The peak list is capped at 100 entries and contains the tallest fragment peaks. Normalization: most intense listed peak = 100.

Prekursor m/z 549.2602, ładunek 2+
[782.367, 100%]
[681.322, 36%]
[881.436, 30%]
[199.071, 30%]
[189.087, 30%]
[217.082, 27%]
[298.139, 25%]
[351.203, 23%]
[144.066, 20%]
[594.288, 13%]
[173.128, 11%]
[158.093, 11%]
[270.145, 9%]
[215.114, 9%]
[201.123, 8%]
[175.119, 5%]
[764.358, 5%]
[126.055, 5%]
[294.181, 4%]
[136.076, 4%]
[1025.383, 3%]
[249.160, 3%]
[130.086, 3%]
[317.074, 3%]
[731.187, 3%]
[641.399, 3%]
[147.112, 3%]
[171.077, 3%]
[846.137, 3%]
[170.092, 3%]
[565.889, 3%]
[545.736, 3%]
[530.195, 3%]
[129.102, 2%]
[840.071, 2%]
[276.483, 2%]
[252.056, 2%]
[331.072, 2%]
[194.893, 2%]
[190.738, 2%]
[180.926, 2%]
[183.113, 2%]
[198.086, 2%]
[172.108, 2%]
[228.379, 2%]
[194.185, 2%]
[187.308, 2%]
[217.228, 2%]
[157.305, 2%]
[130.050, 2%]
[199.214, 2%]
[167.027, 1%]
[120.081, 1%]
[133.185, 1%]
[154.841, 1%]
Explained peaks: y1 (147.112), y2 (294.181), y3 (351.203), y5 (594.288), y6 (681.322), y7 (782.367), y8 (881.436), b2 (217.082), y1-18 (129.102), y1-17 (130.086), y7-18 (764.358), b2-18 (199.071), b3-18 (298.139), a2 (189.087), int. TV-28 (173.128), int. TV-18 (183.113), int. TV (201.123), imm(F) (120.081)
Peptide call: DTVTSNEGFK, 0.99
Elemental formula: C46H72N12O19 | Theoretical neutral mass: 1096.5037 Da | Share of listed intensity explained: 74% | Bond coverage: 7 of 9 | Protein: DUF11 domain-containing protein (THSYN_08315, A0A2K8U5U5) | Species: Candidatus Thiodictyon | Precursor neutral mass: 1096.506 Da

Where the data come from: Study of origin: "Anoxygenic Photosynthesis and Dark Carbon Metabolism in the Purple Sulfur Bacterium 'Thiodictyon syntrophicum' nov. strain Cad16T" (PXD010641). The sample was prepared from Candidatus Thiodictyon syntrophicum str. Cad16. Cell pellets lysed in sodium deoxycholate, sonicated, digested with iST kit; nanoLC C18 column, Q Exactive DDA, label-free quantification with MaxQuant. Recorded for this sample: strain: Cad16T; genome: GCA_002813775.1; material: cells from in situ dialysis bag culture; medium: autotrophic Pfennig's medium II; setting: Lake Cadagno chemocline, in situ. Proteolysis was carried out with trypsin. Fragmentation: HCD; instrument: Q Exactive.